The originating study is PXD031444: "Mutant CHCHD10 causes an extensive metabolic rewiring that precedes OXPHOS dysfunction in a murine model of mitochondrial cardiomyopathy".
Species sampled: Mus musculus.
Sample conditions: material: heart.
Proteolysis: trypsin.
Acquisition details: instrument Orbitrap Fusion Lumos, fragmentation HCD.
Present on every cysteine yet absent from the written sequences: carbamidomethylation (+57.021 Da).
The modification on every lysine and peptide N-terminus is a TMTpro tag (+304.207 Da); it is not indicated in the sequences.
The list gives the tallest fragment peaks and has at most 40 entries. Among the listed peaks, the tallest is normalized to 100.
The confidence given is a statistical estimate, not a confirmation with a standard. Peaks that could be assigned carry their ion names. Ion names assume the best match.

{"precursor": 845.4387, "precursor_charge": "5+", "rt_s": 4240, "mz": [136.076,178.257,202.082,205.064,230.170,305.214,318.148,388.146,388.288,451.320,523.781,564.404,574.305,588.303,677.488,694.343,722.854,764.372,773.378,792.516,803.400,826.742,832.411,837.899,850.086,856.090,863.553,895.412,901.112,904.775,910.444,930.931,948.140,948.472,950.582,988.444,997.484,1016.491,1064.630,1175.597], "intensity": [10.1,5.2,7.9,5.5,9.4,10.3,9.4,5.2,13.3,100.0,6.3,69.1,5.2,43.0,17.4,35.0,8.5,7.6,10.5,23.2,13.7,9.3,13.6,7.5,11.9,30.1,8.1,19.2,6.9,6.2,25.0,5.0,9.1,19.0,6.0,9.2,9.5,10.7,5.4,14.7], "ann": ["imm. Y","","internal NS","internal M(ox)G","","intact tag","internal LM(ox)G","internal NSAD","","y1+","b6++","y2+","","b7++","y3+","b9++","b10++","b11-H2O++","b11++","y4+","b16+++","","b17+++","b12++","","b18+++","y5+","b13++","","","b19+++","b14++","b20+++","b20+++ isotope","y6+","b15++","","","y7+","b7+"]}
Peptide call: QREEQAEPDGTEDADKSAYLM(ox)GLNSADLLK
Confidence in the match: 99%
Molecular formula: C161[13C]21H295N41[15N]6O64S
Calculated mass: 4222.1521 Da
Error: +1.2 ppm
Cleavages seen: 21 of 29
Protein: Myosin-6 (Myh6, Q02566)
Position in protein: 369-398
Protein's organism: Mus musculus
Observed mass: 4222.157 Da
Residues whose order the peaks leave open: Q1-A6, P8-D9, M21-L23